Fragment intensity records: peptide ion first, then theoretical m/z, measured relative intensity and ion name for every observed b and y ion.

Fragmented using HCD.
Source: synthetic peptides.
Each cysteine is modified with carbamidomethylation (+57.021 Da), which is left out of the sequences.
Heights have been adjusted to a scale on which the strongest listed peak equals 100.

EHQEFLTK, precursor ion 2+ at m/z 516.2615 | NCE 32
(147.113 | 67) = y1
(248.160 | 96) = y2
(267.109 | 100) = b2
(361.245 | 25) = y3
(395.167 | 26) = b3
(451.740 | 100) = y7^2
(508.313 | 37) = y4
(524.210 | 23) = b4
(637.356 | 47) = y5
(671.278 | 37) = b5
(765.414 | 100) = y6
(784.362 | 23) = b6
(885.410 | 4) = b7

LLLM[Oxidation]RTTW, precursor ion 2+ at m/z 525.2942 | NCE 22
(205.097 | 26) = y1
(227.175 | 51) = b2
(306.145 | 8) = y2
(340.259 | 6) = b3
(372.725 | 1) = b6^2
(412.210 | 38) = y6^2
(423.249 | 10) = b7^2
(468.752 | 11) = y7^2
(487.295 | 4) = b4
(563.294 | 6) = y4
(643.396 | 4) = b5
(710.329 | 26) = y5
(744.444 | 9) = b6
(823.413 | 100) = y6
(845.491 | 36) = b7
(936.497 | 12) = y7

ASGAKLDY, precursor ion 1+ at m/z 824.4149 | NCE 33
(159.076 | 5) = b2
(182.081 | 3) = y1
(216.098 | 24) = b3
(287.135 | 58) = b4
(297.108 | 3) = y2
(410.192 | 3) = y3
(415.230 | 34) = b5
(528.314 | 100) = b6
(538.287 | 45) = y4
(609.324 | 7) = y5
(643.341 | 61) = b7
(666.346 | 10) = y6
(753.378 | 3) = y7

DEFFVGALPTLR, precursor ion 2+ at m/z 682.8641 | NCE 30
(175.119 | 2) = y1
(245.077 | 45) = b2
(392.145 | 50) = b3
(486.303 | 24) = y4
(539.214 | 14) = b4
(599.388 | 13) = y5
(638.282 | 2) = b5
(670.425 | 12) = y6
(727.446 | 100) = y7
(766.341 | 2) = b7
(826.515 | 51) = y8
(973.583 | 19) = y9
(1120.651 | 4) = y10

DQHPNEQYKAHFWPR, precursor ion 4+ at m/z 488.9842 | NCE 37
(175.119 | 71) = y1
(244.093 | 14) = b2
(272.172 | 100) = y2
(303.163 | 4) = y4^2
(361.149 | 5) = b6^2
(371.693 | 31) = y5^2
(381.152 | 42) = b3
(407.211 | 15) = y6^2
(458.251 | 60) = y3
(471.259 | 16) = y7^2
(478.204 | 5) = b4
(524.928 | 13) = y12^3
(552.791 | 17) = y8^2
(570.615 | 2) = y13^3
(592.247 | 9) = b5
(605.319 | 72) = y4
(616.820 | 3) = y9^2
(681.341 | 7) = y10^2
(721.290 | 5) = b6
(738.363 | 11) = y11^2
(742.378 | 38) = y5
(786.889 | 4) = y12^2
(813.415 | 42) = y6
(849.349 | 2) = b7
(941.510 | 11) = y7
(1104.574 | 5) = y8

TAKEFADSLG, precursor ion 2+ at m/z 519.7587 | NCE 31
(173.092 | 20) = b2
(189.123 | 41) = y2
(276.155 | 5) = y3
(301.187 | 3) = b3
(324.671 | 4) = b6^2
(382.185 | 13) = b7^2
(425.701 | 33) = b8^2
(430.230 | 10) = b4
(462.219 | 2) = y5
(577.298 | 12) = b5
(648.335 | 19) = b6
(763.362 | 28) = b7
(850.394 | 100) = b8
(866.425 | 12) = y8
(937.463 | 2) = y9

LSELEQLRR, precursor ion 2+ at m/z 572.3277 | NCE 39
(175.119 | 100) = y1
(201.123 | 33) = b2
(286.685 | 35) = y4^2
(330.166 | 31) = b3
(331.220 | 5) = y2
(351.206 | 5) = y5^2
(407.748 | 53) = y6^2
(443.250 | 6) = b4
(444.304 | 4) = y3
(472.270 | 16) = y7^2
(515.786 | 45) = y8^2
(700.351 | 4) = b6
(701.405 | 13) = y5
(813.435 | 2) = b7
(814.489 | 7) = y6
(943.532 | 6) = y7
(969.536 | 16) = b8
(1030.564 | 12) = y8